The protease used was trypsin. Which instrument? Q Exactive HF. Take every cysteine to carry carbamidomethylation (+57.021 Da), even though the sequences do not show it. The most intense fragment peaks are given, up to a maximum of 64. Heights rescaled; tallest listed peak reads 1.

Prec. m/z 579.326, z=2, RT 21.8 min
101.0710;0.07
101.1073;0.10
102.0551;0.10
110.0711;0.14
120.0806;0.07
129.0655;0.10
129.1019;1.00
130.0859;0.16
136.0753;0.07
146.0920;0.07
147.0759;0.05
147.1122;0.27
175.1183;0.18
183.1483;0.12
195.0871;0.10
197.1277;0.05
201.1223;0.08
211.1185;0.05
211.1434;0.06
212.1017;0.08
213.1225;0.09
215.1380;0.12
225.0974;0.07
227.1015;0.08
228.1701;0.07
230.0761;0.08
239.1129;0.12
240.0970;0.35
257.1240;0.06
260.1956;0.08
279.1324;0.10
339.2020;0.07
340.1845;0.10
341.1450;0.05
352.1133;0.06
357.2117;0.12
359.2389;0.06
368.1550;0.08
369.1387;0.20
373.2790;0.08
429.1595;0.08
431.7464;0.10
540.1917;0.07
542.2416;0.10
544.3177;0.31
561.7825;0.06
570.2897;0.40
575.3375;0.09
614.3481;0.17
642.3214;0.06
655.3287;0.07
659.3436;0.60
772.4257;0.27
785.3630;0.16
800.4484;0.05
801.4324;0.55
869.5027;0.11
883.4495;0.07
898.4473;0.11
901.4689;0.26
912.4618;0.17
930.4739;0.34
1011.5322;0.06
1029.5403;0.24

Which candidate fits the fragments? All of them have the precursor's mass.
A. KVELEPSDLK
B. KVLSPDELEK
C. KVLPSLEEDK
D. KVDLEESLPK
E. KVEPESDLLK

E (KVEPESDLLK).

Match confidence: 0.99
Fragment assignments:
a1: 101.1073
immonium E: 102.0551
y1-H2O: 129.1019
y1-NH3: 130.0859
y1: 147.1122
b2-NH3: 211.1434
b2: 228.1701
y2: 260.1956
b3-H2O: 339.2020
b3-NH3: 340.1845
b3: 357.2117
y3: 373.2790
internal PESD: 429.1595
internal PESDL: 542.2416
y5: 575.3375
internal PESDLL: 655.3287
b7: 785.3630
y7: 801.4324
b8: 898.4473
y8-H2O: 912.4618
y8: 930.4739
b9: 1011.5322
y9: 1029.5403